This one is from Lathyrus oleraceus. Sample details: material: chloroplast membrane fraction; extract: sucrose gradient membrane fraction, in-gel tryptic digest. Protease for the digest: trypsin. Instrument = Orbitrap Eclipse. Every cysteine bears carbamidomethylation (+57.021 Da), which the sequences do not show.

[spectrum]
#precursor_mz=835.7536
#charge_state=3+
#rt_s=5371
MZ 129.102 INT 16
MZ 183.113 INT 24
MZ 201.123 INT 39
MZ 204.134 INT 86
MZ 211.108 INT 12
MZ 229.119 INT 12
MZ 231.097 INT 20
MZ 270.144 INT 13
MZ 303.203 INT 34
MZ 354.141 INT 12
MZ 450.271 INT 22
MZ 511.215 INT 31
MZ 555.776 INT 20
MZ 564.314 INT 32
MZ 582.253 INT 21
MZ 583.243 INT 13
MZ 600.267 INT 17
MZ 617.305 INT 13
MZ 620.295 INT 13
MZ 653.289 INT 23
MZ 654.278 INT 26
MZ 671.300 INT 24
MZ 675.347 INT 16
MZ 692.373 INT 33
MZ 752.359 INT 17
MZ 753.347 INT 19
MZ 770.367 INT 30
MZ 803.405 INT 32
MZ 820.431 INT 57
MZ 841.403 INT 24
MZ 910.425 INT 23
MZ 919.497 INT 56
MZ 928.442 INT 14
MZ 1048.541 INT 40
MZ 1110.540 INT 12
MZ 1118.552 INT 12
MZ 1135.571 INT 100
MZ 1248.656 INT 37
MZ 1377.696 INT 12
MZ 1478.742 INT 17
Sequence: EVENGAAVASVTEISEVQQNFVGK
Certainty: near certain
Mods: none
Theoretical neutral mass: 2504.2395 Da
Precursor mass error: -0.2 ppm
Share of listed intensity explained: 91%
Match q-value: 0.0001
Explained peaks:
- 129.10: y1-18
- 201.12: a2
- 204.13: y2
- 211.11: b2-18
- 229.12: b2
- 231.10: int. TE
- 303.20: y3
- 450.27: y4
- 511.22: b5-18
- 564.31: y5
- 582.25: b6-18
- 583.24: b6-17
- 600.27: b6
- 653.29: b7-18
- 654.28: b7-17
- 671.30: b7
- 675.35: y6-17
- 692.37: y6
- 752.36: b8-18
- 753.35: b8-17
- 770.37: b8
- 803.41: y7-17
- 820.43: y7
- 841.40: b9
- 910.43: b10-18
- 919.50: y8
- 928.44: b10
- 1048.54: y9
- 1110.54: b12-18
- 1118.55: y10-17
- 1135.57: y10
- 1248.66: y11
- 1377.70: y12
- 1478.74: y13